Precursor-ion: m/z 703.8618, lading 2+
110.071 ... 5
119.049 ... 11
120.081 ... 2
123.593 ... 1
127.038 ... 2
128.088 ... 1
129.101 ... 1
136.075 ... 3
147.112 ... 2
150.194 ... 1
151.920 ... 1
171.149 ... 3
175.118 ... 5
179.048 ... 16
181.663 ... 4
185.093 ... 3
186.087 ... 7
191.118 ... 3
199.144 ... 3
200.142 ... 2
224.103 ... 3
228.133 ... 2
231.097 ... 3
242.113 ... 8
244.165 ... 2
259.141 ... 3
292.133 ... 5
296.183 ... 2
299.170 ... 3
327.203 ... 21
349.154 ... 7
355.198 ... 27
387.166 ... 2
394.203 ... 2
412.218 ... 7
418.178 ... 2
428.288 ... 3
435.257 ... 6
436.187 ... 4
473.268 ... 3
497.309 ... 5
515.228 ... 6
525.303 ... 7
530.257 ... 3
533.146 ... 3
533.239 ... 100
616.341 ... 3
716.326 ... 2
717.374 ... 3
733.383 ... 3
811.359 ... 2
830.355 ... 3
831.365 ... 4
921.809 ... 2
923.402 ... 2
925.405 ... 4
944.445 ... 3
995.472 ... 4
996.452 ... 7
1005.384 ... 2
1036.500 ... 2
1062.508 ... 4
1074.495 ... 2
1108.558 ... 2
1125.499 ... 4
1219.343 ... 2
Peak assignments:
186.087 → b2
995.472 → y9
616.341 → y6
136.075 → imm Y
299.170 → b3
717.374 → y7
1108.558 → y10
147.112 → y1
129.101 → y1-H2O
Assignment: GQIIYDTPATEAK (good, 90%)
Modified residues: none
Monoisotopic mass: 1405.7089 Da
Precursor error: +0.1 ppm
Bonds covered: 6 of 12
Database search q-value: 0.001
From protein: Mce-family protein Mce4D (mce4D, I6XHD6)
Location: 385-397

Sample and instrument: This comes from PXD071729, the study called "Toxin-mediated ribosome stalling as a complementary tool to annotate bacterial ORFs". Sample from Mycobacterium tuberculosis H37Rv. Cleaved with trypsin. Acquired on Orbitrap Eclipse.